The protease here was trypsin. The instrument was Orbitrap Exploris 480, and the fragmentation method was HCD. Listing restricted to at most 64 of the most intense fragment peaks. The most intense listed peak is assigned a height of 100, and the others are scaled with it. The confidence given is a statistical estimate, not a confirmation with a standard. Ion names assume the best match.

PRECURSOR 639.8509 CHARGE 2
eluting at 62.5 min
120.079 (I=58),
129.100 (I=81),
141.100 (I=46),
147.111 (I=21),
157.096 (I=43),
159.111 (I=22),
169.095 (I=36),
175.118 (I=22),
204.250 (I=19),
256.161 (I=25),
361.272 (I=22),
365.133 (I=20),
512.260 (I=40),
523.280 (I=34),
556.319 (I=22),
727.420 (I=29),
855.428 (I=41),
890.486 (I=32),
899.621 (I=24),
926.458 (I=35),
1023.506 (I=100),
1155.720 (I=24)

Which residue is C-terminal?
The residue is lysine (K).

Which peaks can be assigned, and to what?
147.11 = y1; 523.28 = y5; 855.43 = y8; 926.46 = y9; 1023.51 = y10; 512.26 = y10 2+; 157.10 = b2; 256.16 = b3; 129.10 = a2; 141.10 = internal PA-CO; 169.10 = internal PA; 120.08 = Imm-F

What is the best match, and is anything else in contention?
GVVPANAFAFSAK
Probability correct: 0.90

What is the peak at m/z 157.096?
m/z 157.096 is assigned as b2, that is, the first 2 residues (GV), charge 1+.